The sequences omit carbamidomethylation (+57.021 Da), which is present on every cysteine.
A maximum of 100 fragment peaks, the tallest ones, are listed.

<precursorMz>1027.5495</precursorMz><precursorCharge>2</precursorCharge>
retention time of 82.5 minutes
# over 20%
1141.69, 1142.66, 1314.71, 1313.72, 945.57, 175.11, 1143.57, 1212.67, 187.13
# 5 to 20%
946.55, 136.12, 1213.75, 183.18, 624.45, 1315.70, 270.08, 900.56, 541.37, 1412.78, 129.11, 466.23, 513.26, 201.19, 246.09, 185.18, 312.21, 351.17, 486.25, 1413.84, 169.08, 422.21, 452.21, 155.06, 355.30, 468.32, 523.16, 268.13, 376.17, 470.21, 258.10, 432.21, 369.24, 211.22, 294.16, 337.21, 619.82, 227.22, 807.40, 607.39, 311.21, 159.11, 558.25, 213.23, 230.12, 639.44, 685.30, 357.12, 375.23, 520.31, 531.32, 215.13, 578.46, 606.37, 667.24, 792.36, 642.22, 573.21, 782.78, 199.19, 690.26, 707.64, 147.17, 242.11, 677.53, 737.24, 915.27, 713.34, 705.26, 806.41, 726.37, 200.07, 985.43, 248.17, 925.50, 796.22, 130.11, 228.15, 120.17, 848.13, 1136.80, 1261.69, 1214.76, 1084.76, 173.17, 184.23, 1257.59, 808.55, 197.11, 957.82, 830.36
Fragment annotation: y1 +R at 175.11 | y4 +PTL at 486.25 | y7 +AAG at 685.30 | y9 +PY at 945.57 | y11 +PV at 1141.69 | y12 +A at 1212.67 | y13 +T at 1313.72 | y14 +V at 1412.78 | b2 +AS at 159.11 | b6 at 541.37 | b7 +T at 642.22 | y4-H2O at 468.32 | y8-H2O at 830.36 | a3 at 246.09 | a6 at 513.26 | a8 at 713.34 | Y immonium at 136.12 | y9 iso1 at 946.55 | y11 iso1 at 1142.66 | y12 iso1 at 1213.75 | y13 iso1 at 1314.71 | y14 iso1 at 1413.84
Possible identities:
1) ASDGPLTVTAPVPYAAGPTLR, 99%
Modifications: none
Share of listed intensity explained: 42%
Bonds covered: 10 of 20
Species: Mycolicibacterium smegmatis
Stretches of unproven order: A1-S2, D3-L6, P11-V12, P13-Y14, A15-G17, P18-L20

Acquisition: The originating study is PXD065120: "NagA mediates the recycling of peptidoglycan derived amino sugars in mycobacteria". The sample material stems from Mycolicibacterium smegmatis. The sample: material: whole cells; medium: Middlebrook 7H9; time: mid-exponential phase (OD600 0.8); genotype: nagA deletion mutant. Proteins were cut into peptides with trypsin. The measurements were made on Orbitrap Fusion. Fragments were measured at unit resolution, so match them within 0.5 m/z.